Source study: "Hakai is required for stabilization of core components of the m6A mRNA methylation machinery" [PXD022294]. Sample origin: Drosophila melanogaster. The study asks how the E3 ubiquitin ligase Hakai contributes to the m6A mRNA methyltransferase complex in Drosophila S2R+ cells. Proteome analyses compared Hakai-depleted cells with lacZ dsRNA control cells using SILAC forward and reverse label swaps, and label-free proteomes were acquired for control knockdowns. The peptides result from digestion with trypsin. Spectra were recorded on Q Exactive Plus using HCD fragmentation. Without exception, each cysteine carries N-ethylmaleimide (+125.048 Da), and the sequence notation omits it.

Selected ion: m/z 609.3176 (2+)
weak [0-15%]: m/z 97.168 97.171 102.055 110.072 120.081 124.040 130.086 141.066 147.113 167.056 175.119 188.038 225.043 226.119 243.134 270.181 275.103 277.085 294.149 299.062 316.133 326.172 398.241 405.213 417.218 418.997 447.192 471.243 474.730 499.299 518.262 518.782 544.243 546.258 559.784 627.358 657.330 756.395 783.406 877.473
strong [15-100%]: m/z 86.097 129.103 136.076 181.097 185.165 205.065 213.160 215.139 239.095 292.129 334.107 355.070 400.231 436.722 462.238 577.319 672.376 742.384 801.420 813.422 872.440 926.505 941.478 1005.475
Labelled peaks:
- y1 +K, 147.113
- y2 +M[Oxidation], 294.149
- y4 +PA, 462.238
- y6 +PL, 672.376
- y7 +E, 801.420
- y8^2+ +M[Oxidation], 474.730
- y9 +G, 1005.475
- y10^2+ +L, 559.784
- b2 +VL, 213.160
- b3 +G, 270.181
- b4 +M[Oxidation], 417.218
- b5 +E, 546.258
- b7 +PL, 756.395
- y1-H2O, 129.103
- y1-NH3, 130.086
- y4-CH4SO, 398.241
- y7-H2O, 783.406
- y9-CH4SO, 941.478
- a2, 185.165
- a5, 518.262
- p-CH4SO^2+, 577.319
- int GM[Oxidation], 205.065
- int M[Oxidation]E, 277.085
- int PAM[Oxidation], 316.133
- int GM[Oxidation]E, 334.107
- int LGM[Oxidation]E, 447.192
- imm(L/I), 86.097
- imm(E), 102.055
Assignment: VLGM[Oxidation]EPLPAM[Oxidation]K
Match confidence: 0.99
Modified residues: oxidation on M4 and oxidation on M10
Elemental formula: C53H92N12O16S2
Monoisotopic mass: 1216.6196 Da
Share of listed intensity explained: 57%
Bonds covered: 8 of 10
Protein match: Zinc-finger protein at 72D, isoform B (Zn72D, Q86BI3)
Protein positions: 820-830
Protein's organism: Drosophila melanogaster